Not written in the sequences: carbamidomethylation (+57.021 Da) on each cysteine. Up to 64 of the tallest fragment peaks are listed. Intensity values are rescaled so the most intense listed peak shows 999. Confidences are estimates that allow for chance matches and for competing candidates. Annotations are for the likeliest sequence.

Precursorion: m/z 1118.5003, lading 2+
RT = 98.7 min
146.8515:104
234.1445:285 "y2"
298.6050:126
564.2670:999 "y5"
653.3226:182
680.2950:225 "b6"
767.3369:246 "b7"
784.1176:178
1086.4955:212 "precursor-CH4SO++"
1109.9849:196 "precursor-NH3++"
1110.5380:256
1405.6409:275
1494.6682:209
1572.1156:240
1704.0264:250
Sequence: GDQEIHSLM(ox)DSMQAISQDSK - doubtful, 30%; alternatively GDQEIHSLMDSM(ox)QAISQDSK - doubtful, 30%

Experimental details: Experimental condition: organism: Bdellovibrio bacteriovorus; material: cells; extract: whole cell extract; method: Q Exactive, HCD, 120 min gradient. Cleavage enzyme: trypsin. Fragmentation was done with HCD.